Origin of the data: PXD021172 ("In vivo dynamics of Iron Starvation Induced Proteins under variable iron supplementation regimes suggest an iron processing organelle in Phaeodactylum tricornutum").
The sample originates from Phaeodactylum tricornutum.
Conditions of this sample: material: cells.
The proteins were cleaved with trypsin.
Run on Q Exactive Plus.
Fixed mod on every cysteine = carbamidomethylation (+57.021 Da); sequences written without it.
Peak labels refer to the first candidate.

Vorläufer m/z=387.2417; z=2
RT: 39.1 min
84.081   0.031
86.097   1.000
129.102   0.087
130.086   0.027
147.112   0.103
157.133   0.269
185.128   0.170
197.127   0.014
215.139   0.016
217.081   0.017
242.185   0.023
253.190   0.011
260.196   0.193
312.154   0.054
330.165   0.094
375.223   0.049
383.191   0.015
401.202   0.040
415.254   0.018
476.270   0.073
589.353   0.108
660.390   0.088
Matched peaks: 147.112 is y1 +K, 260.196 is y2 +L, 375.223 is y3 +D, 476.270 is y4 +T, 589.353 is y5 +L, 660.390 is y6 +A, 185.128 is b2 +LA, 129.102 is y1-18, 130.086 is y1-17, 242.185 is y2-18, 157.133 is a2, 197.127 is internal-LT-18, 215.139 is internal-LT, 217.081 is internal-TD, 312.154 is internal-LTD-18, 330.165 is internal-LTD, 401.202 is internal-ALTD, 84.081 is Imm-K-17, 86.097 is Imm-L/I
Suggested sequence: LALTDLK
P(correct): 0.99
Modified residues: none
Molecular formula: C35H64N8O11
Precursor error: -0.8 ppm
Share of listed intensity explained: 98%
Organism: Phaeodactylum tricornutum